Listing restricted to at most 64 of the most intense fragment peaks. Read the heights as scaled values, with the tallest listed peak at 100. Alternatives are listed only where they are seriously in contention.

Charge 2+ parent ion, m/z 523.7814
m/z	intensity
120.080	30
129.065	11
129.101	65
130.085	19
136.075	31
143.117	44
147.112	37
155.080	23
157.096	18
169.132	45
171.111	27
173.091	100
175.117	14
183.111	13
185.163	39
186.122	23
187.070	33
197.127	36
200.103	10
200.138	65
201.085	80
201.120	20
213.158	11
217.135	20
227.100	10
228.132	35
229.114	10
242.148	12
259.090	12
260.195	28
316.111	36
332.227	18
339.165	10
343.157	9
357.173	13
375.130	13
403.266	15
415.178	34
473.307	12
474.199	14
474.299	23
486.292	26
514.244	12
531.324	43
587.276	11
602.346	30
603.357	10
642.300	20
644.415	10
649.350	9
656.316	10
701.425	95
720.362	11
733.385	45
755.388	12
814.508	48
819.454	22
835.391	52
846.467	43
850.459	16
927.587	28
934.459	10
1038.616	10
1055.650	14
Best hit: AELMENVLK
Conf.: almost certain, 99%
Theoretical neutral mass: 1045.5478 Da; Backbone bonds with an ion: 6 of 8; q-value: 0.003; Precursor neutral mass: 1045.548 Da; Termini: one end was not made by the enzyme
Peaks accounted for: 147.112 [y1]; 260.195 [y2]; 473.307 [y4]; 602.346 [y5]; 733.385 [y6]; 846.467 [y7]; 201.085 [b2]; 129.101 [y1-H2O]; 130.085 [y1-NH3]; 173.091 [a2]; 343.157 [int. ENV]; 375.130 [int. MEN]; 474.199 [int. MENV]

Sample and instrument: The sample: organism: human gut metagenome; material: feces (ex vivo cultured gut microbiota). The protease here was trypsin. Instrument = Orbitrap Exploris 480; fragmentation = HCD.